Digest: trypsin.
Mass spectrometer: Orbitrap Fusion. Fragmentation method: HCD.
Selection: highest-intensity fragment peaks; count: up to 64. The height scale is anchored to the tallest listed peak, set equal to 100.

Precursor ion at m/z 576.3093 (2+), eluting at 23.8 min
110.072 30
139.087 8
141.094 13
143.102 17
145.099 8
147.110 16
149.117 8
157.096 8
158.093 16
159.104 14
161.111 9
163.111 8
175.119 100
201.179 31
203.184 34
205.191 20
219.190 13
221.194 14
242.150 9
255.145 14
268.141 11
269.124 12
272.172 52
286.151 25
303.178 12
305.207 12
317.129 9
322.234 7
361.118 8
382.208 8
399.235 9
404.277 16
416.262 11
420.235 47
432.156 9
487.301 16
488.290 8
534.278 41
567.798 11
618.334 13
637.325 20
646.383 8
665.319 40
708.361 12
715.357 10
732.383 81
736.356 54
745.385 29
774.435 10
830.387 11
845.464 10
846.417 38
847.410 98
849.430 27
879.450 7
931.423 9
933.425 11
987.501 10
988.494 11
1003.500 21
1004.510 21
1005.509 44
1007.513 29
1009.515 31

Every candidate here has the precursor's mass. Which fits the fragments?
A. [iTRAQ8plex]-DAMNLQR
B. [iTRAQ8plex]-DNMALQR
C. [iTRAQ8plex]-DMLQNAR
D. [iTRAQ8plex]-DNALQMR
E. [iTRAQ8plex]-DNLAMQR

B, [iTRAQ8plex]-DNMALQR.

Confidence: 0.99
Ions assigned:
- 175.119: y1
- 303.178: y2
- 416.262: y3
- 487.301: y4
- 618.334: y5
- 732.383: y6
- 420.235: b1
- 534.278: b2
- 665.319: b3
- 736.356: b4
- 849.430: b5
- 158.093: y1-NH3
- 286.151: y2-NH3
- 399.235: y3-NH3
- 715.357: y6-NH3
- 637.325: a3
- 708.361: a4
- 567.798: p-NH3^2+